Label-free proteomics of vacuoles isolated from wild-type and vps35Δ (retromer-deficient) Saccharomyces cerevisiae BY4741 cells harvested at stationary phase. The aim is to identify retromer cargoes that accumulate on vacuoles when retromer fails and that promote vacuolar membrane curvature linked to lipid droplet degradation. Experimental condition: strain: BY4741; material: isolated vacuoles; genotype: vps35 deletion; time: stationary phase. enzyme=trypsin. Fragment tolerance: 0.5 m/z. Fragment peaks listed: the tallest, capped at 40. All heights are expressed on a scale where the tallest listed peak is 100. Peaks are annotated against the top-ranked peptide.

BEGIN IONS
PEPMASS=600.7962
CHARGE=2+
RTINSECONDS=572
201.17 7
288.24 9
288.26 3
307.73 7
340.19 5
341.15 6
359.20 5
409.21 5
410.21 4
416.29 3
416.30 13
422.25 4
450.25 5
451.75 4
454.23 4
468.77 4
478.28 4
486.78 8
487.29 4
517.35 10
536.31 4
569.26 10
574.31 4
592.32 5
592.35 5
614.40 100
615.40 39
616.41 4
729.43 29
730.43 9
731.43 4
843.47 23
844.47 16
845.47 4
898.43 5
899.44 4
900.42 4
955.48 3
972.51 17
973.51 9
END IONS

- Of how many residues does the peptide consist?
  It has 10 residues.

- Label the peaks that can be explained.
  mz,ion
201.17,a2
288.24,y2
307.73,y5++
340.19,b3-H2O
341.15,b3-NH3
416.30,y3
422.25,y7++
454.23,b4-H2O
486.78,y8++
517.35,y4
536.31,y9++
569.26,b5-H2O
614.40,y5
615.40,y5 iso1
729.43,y6
730.43,y6 iso1
843.47,y7
955.48,y8-NH3
972.51,y8
973.51,y8 iso1

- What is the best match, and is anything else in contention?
  EVENDPTQLR (99%)

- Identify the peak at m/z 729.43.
  The ion y6 accounts for m/z 729.43: the last 6 residues (DPTQLR), charge 1+.

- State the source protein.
  Acetyl-CoA carboxylase (ACC1, Q00955), residues 695 to 704.